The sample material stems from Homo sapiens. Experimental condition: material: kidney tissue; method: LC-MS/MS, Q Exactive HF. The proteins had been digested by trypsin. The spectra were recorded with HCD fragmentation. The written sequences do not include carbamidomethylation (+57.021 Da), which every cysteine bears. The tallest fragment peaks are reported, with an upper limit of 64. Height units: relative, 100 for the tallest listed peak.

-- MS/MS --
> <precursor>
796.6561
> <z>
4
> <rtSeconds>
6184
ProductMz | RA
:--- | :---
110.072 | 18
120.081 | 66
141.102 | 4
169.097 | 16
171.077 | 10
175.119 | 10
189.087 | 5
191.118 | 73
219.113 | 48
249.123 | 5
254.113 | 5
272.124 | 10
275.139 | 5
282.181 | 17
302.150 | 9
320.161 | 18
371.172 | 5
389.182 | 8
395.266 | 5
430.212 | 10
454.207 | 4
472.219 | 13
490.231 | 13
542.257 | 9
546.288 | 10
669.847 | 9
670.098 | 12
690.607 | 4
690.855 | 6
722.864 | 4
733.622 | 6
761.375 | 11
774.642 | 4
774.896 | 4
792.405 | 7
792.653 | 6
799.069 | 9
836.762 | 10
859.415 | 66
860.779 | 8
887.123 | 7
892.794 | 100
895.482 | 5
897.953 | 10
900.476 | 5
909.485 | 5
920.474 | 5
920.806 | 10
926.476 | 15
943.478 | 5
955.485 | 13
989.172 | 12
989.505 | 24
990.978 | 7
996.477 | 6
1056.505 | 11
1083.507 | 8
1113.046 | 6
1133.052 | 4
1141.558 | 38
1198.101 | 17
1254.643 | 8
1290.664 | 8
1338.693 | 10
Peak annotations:
ion	m/z
y1	175.119
y4	546.288
y7	859.415
y7(2+)	430.212
y8	996.477
y9	1083.507
y9(2+)	542.257
y15(2+)	897.953
y17(2+)	990.978
y18(2+)	1056.505
y19(2+)	1113.046
y20(2+)	1141.558
y20(3+)	761.375
y21(2+)	1198.101
y21(3+)	799.069
y22(2+)	1254.643
y22(3+)	836.762
y24(2+)	1338.693
y24(3+)	892.794
y25(3+)	926.476
y26(3+)	955.485
y27(3+)	989.172
b2	219.113
b3	320.161
y20-NH3(2+)	1133.052
b3-H2O	302.150
b4-H2O	389.182
b5-H2O	490.231
a2	191.118
parent-NH3(4+)	792.405
internal-PA-CO	141.102
internal-PA	169.097
internal-TS-H2O	171.077
internal-TS	189.087
internal-FT	249.123
internal-PAL	282.181
internal-PALL	395.266
imm(H)	110.072
imm(F)	120.081
parent-NH3(4+) 13C	792.653
y27(3+) 13C	989.505
Candidates:
* AFTSTPALLGLMADRLEALESHPTDELER | 99%
Modifications: none; Calculated mass: 3182.5918 Da; Precursor error: +1.1 ppm; Share of listed intensity explained: 83%; Source protein: Ral guanine nucleotide dissociation stimulator-like 2 (RGL2, O15211); Residues: 126-154; Taxon: Homo sapiens; Precursor neutral mass: 3182.595 Da